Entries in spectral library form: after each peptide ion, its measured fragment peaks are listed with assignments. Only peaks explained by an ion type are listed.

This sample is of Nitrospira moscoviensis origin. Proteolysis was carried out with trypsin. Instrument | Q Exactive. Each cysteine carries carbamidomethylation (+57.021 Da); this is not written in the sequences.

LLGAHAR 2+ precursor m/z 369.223
86.097|100 "imm L/I"
110.071|4 "imm H"
171.112|2 "internal LG"
175.118|9 "y(1)"
199.179|30 "a(2)"
209.102|2 "internal AH"
227.174|4 "b(2)"
227.628|3 "y(4) 2+"
246.154|4 "y(2)"
256.139|9 "y(5) 2+"
266.123|6 "internal GAH"
284.196|1 "b(3)"
312.681|8 "y(6) 2+"
337.161|3 "internal GAHA"
366.187|2 "y(3)-NH3"
383.214|4 "y(3)"
454.248|3 "y(4)"
494.245|4 "y(5)-NH3"
511.271|39 "y(5)"
624.353|7 "y(6)"
ID confidence: 0.99